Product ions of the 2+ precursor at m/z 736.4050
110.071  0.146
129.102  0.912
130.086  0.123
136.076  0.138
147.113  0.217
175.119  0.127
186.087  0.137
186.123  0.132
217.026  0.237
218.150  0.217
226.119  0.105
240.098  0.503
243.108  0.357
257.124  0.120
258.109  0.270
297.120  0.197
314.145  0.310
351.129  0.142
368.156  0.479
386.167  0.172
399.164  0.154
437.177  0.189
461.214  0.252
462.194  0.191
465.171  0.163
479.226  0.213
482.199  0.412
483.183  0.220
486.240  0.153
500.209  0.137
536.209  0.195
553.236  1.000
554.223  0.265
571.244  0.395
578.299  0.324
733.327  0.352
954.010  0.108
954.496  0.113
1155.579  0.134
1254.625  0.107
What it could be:
1. SNHLYREAIAVAK (prob. 85%)
Modified residues: none
Error: +0.8 ppm
Intensity explained: 23%
Bonds covered: 4 of 12
From protein: Gem-associated protein 5 (Gemin5, Q8BX17)
Position in protein: 999-1011
Protein's organism: Mus musculus
Precursor neutral mass: 1470.795 Da
Residues the ladder does not order: S1-A8, I9-A10
Peaks accounted for: 147.113 (y1), 218.150 (y2), 486.240 (b8^2), 1155.579 (b10), 578.299 (b10^2), 129.102 (y1-H2O), 130.086 (y1-NH3), 110.071 (imm(H)), 136.076 (imm(Y))

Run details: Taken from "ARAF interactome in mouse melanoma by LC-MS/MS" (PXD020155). The sample was prepared from Mus musculus. Experimental condition: strain: NRAS-mutated mouse melanoma cells; material: cultured melanoma cells; medium: HAM F-12 with 10% fetal bovine serum; extract: anti-ARAF immunoprecipitation, on-bead tryptic digest. Protease: trypsin. Mass spectrometer: Q Exactive HF-X. Fragmentation method: HCD.